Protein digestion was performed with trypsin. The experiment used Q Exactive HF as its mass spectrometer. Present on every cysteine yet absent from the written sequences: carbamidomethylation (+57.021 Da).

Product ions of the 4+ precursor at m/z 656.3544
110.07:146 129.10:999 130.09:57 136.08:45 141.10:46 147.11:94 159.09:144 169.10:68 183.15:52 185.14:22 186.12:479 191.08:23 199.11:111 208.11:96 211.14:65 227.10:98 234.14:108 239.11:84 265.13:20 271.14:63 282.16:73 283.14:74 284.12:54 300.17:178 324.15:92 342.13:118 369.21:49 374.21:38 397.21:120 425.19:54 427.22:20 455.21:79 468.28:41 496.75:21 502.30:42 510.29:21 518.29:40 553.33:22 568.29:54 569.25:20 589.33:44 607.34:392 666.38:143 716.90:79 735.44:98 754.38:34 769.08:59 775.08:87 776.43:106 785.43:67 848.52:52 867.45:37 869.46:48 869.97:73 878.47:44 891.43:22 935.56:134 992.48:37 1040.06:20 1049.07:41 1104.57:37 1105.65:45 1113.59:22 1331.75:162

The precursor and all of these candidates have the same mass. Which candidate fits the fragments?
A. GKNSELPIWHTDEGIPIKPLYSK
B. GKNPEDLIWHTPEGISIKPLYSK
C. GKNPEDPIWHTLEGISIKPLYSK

B, i.e. GKNPEDLIWHTPEGISIKPLYSK.

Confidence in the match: secure
Fragment annotation:
mz,ion
110.07,immonium H
129.10,y1-H2O
130.09,y1-NH3
136.08,immonium Y
147.11,y1
159.09,immonium W
169.10,b2-NH3
183.15,internal PL-CO
186.12,b2
199.11,y3++
211.14,internal PL
227.10,internal PE
234.14,y2
239.11,internal HT
282.16,b3-H2O
283.14,b3-NH3
284.12,internal PEG
300.17,b3
324.15,internal WH
342.13,internal PED
374.21,internal PLY
397.21,y3
425.19,internal WHT
455.21,internal PEDL
468.28,y8++
502.30,internal KPLY
510.29,y4
553.33,y10++
568.29,internal PEDLI
589.33,y5-H2O
607.34,y5
666.38,y12++
716.90,y13++
735.44,y6
754.38,b7
775.08,y20+++
776.43,y14-H2O++
785.43,y14++
848.52,y7
867.45,b8
869.46,y15-H2O++
869.97,y15-NH3++
878.47,y15++
935.56,y8
1040.06,y18-H2O++
1049.07,y18++
1104.57,y19-H2O++
1105.65,y10
1113.59,b20++
1331.75,y12